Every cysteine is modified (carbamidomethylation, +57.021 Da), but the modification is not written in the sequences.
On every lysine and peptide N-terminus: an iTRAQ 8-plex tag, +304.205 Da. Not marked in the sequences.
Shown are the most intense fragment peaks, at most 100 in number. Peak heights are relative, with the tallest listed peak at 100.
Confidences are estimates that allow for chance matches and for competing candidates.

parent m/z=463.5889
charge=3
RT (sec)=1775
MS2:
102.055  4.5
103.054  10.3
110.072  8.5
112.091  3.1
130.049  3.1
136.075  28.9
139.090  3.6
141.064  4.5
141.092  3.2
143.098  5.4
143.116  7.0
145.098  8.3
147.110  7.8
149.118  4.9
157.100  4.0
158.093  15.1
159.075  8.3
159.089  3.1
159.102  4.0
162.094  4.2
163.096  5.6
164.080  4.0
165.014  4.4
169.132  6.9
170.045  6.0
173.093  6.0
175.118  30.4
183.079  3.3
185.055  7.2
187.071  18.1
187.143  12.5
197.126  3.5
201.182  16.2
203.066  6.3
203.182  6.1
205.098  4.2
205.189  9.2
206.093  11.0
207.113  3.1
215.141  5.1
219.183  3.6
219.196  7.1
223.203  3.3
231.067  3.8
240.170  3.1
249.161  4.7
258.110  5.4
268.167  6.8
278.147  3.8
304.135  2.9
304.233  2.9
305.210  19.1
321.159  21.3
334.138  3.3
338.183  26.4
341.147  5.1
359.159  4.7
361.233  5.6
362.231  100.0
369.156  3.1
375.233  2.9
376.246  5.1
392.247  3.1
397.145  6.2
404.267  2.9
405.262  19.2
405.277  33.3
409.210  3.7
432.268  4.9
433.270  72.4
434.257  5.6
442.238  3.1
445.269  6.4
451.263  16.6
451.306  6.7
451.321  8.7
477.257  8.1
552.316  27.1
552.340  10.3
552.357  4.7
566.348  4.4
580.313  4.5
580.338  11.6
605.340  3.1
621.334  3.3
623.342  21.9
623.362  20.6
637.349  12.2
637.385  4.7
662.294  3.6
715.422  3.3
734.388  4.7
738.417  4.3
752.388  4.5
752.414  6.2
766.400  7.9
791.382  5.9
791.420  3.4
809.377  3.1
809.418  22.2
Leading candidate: GAFGEATLYR
Conf.: firm, 99%
Modifications: only the fixed ones
Molecular formula: C56[13C]7H97N16[15N]O18
Theoretical neutral mass: 1387.7403 Da
Precursor error: +3.3 ppm
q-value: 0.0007
From protein: non-specific serine/threonine protein kinase (NEK9, A0ABI7YDG2)
Observed mass: 1387.745 Da
Residues the ladder does not order: none
Assigned peaks: 362.231 b1 | 433.270 b2 | 405.277 a2 | 175.118 y1 | 136.075 imm(Y) | 552.316 y4 | 338.183 y2 | 809.418 y7 | 623.342 y5 | 321.159 y2-NH3 | 305.210 cleaved tag | 187.071 internal GE | 451.263 y3 | 158.093 y1-NH3 | 637.349 b4 | 580.338 b3 | 552.340 a3 | 159.075 internal GE-CO | 766.400 b5 | 173.093 internal AT | 734.388 y6-H2O | 102.055 imm(E) | 752.388 y6 | 205.098 internal FG | 334.138 internal FGE | 605.340 y5-H2O

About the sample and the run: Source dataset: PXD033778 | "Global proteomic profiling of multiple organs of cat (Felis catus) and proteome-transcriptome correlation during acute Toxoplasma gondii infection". Organism(s): Felis catus. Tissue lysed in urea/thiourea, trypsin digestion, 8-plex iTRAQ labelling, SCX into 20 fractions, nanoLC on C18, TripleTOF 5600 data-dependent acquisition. Conditions of this sample: time: 7 days post-infection. Digestion protease: trypsin. Acquisition was done on TripleTOF 5600.